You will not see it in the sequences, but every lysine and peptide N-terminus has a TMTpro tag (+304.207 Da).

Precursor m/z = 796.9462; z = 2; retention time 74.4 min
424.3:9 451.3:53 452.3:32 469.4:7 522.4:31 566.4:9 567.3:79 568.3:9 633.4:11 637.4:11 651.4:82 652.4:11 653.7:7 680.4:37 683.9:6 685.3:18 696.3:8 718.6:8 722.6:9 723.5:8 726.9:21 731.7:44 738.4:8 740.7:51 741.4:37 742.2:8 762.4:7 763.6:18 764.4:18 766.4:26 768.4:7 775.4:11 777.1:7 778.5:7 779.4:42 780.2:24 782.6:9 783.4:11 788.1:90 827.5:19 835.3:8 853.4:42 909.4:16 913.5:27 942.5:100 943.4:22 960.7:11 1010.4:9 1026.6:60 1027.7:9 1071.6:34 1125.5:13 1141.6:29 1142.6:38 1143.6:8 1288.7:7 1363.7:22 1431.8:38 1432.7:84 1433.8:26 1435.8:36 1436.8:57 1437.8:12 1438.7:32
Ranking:
1. FDLFDEAK | 0.99
Monoisotopic mass: 1591.8743 Da; Precursor error: +2.2 ppm; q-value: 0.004; Organism: Drosophila melanogaster; Measured neutral mass: 1591.878 Da
Ion assignments:
| m/z | ion |
|---|---|
| 424.3 | a1+ |
| 451.3 | y1+ |
| 522.4 | y2+ |
| 567.3 | b2+ |
| 568.3 | b2+ isotope |
| 633.4 | y3-H2O+ |
| 651.4 | y3+ |
| 680.4 | b3+ |
| 766.4 | y4+ |
| 788.1 | parent-H2O++ |
| 827.5 | b4+ |
| 913.5 | y5+ |
| 942.5 | b5+ |
| 943.4 | b5+ isotope |
| 1026.6 | y6+ |
| 1027.7 | y6+ isotope |
| 1071.6 | b6+ |
| 1141.6 | y7+ |
| 1142.6 | b7+ |
| 1143.6 | b7+ isotope |

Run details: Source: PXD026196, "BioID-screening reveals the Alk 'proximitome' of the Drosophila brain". Species sampled: Drosophila melanogaster. Sample details: material: larval brain; extract: streptavidin pull-down of biotinylated proteins. The enzyme used for digestion was trypsin. Tandem mass spectra were obtained on Orbitrap Fusion Lumos by means of CID fragmentation. Fragment masses are of low resolution, good to about 0.5 m/z.